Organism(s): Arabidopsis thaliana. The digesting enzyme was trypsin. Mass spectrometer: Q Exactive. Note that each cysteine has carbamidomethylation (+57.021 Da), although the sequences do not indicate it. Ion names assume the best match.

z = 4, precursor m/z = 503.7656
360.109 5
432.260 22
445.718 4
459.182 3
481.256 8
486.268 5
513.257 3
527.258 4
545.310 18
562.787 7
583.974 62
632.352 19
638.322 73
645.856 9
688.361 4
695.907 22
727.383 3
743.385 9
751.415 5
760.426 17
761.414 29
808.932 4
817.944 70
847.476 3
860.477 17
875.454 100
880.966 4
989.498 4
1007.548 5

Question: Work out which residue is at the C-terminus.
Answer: K, that is, lysine.

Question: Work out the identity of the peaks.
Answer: [(583.974, "y15+++"), (632.352, "y6"), (638.322, "y16+++"), (695.907, "y12++"), (743.385, "y7-H2O"), (751.415, "y13-H2O++"), (760.426, "y13++"), (761.414, "y7"), (808.932, "y14-H2O++"), (817.944, "y14++"), (860.477, "y8"), (875.454, "y15++"), (1007.548, "y9")]

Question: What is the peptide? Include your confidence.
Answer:
#1 VYDDEVRKFVESLGVEK (confidence 99%)

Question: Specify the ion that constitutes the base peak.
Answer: m/z 875.454, ion y15++, the last 15 residues (DDEVRKFVESLGVEK), charge 2+.